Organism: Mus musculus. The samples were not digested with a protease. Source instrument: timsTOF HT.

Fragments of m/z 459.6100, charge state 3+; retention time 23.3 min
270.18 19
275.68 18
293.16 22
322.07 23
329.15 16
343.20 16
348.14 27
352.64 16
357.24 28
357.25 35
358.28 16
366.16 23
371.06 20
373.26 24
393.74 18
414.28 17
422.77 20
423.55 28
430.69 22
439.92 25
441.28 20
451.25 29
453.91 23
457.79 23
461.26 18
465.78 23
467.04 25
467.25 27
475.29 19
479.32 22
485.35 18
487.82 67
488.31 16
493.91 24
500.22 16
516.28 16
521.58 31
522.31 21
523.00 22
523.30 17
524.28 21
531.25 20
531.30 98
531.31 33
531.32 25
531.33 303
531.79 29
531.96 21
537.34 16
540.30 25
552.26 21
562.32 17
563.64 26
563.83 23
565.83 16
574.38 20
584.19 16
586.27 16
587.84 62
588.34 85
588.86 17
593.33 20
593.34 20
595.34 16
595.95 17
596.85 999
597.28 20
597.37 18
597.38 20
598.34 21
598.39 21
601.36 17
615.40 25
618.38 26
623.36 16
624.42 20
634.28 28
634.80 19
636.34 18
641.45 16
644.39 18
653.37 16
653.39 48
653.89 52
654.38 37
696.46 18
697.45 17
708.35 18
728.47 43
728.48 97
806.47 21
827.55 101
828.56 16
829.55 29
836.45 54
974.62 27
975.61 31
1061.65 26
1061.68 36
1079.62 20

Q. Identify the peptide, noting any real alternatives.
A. AIMSFVSRKPKL (0.99)

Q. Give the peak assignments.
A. [(357.25, "y3"), (414.28, "y7(2+)"), (485.35, "y4"), (487.82, "y8(2+)"), (522.31, "y9-H2O(2+)"), (531.33, "y9(2+)"), (587.84, "y10-H2O(2+)"), (588.34, "y10-NH3(2+)"), (596.85, "y10(2+)"), (623.36, "b11(2+)"), (624.42, "y5-NH3"), (641.45, "y5"), (644.39, "y11-H2O(2+)"), (653.39, "y11(2+)"), (653.89, "y11(2+)+i"), (728.48, "y6"), (827.55, "y7"), (974.62, "y8"), (1061.65, "y9")]

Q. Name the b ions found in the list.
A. b11.

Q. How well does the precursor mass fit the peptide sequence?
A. The deviation from the calculated m/z of 459.6076 is +5.2 ppm.

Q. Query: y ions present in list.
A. y3, y4, y5, y6, y7, y8, y9, y10 and y11.

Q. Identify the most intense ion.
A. You are looking at y10(2+) at m/z 596.85, which corresponds to the last 10 residues (MSFVSRKPKL), charge 2+.